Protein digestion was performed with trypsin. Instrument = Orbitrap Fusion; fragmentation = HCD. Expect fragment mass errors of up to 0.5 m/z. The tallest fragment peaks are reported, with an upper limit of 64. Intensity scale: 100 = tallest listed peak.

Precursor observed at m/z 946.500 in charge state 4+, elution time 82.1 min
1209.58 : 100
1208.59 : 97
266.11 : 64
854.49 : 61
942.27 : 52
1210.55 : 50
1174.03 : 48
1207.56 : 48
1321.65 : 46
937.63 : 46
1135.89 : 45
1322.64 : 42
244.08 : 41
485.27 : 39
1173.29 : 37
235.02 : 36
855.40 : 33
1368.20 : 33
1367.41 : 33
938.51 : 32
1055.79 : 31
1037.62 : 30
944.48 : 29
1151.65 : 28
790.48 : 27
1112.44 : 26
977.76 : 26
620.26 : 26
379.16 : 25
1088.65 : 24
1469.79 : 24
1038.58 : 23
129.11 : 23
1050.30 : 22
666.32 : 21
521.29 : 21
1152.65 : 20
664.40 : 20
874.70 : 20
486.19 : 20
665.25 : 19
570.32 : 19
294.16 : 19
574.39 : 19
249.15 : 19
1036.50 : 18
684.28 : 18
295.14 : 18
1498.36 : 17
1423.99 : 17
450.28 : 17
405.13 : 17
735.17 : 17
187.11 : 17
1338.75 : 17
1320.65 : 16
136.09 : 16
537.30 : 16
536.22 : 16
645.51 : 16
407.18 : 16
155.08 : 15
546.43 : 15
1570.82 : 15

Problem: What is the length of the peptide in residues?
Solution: 37 residues in total.

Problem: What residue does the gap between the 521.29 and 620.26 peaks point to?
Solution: Between the peaks lies a gap of 98.97, matching valine (V), for which the residue mass is 99.07.

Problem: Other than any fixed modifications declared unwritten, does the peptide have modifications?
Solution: The answer is no.

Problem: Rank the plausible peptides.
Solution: {"HQIAAVGLFLGDGDSVKVTQLDEELGHVGLAQPGSPK": "99%"}

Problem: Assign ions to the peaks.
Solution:
129.11 y1-H2O
244.08 y2
249.15 b2-NH3
266.11 b2
379.16 b3
450.28 b4
485.27 y5
521.29 b5
574.39 y12 2+
620.26 b6
666.32 y7-H2O
684.28 y7
735.17 y21 3+
790.48 b8
854.49 y9
855.40 y9 isotope
937.63 b9
938.51 b9 isotope
942.27 p-H2O 4+
944.48 b27 3+
1036.50 y30 3+
1135.89 y34 3+
1151.65 y22 2+
1173.29 y35 3+
1367.41 y27 2+
1423.99 y28 2+

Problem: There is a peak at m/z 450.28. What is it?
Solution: At m/z 450.28: b4, corresponding to the first 4 residues (HQIA), charge 1+.

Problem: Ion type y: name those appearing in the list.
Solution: y2, y5, y7, y9, y12, y21, y22, y27, y28, y30, y34 and y35.

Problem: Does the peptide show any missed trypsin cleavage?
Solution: 1 (after K17).

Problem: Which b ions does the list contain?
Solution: b2, b3, b4, b5, b6, b8, b9 and b27.